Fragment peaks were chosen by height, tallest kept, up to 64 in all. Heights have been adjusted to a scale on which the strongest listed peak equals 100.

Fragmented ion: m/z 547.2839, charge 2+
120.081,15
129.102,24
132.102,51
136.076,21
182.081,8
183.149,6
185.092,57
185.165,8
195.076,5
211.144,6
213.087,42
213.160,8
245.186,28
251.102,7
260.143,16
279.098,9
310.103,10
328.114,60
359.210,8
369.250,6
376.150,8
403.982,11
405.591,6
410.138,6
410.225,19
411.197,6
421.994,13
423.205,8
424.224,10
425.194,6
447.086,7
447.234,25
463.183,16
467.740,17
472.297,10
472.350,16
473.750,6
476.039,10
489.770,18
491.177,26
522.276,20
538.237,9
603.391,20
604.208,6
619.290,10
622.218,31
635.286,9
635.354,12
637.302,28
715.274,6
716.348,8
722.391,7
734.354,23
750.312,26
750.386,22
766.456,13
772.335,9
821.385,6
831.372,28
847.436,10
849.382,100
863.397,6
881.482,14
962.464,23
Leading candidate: DPDYMKVIL
Confidence in the match: 99%
Modified residues: none; Formula: C50H80N10O15S; Share of listed intensity explained: 71%; Bond coverage: 8 of 8; Residues whose order the peaks leave open: none
Peak annotations: b_7 849.382, b_3 328.114, a_2 185.092, y_1 132.102, b_2 213.087, b_5 622.218, y_2 245.186, b_7-H2O 831.372, b_4 491.177, b_6 750.312, int PDYMKV 734.354, b_8 962.464, Imm-Y 136.076, y_5 603.391, int YMKV 522.276, y_8²⁺ 489.770, y_4 472.350, a_4 463.183, int MK 260.143, y_7 881.482, y_6 766.456, int MKVI 472.297, b_3-H2O 310.103, int PDYMK 635.286, int DY 279.098, int DYMK 538.237, int PDY 376.150, int MKV 359.210, int YMK 423.205, int VI-CO 185.165, int VI 213.160, int DY-CO 251.102, b_7²⁺ 425.194, b_5-H2O 604.208, a_7 821.385, int DYM 410.138, b_2-H2O 195.076

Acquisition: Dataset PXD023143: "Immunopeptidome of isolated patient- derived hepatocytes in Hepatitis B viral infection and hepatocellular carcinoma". Derived from Homo sapiens. Experimental condition: extract: HLA-I bound peptides (immunoprecipitation). The workflow contained no protease digestion step. The mass spectrometer used was Orbitrap Fusion Lumos, with HCD as the fragmentation method.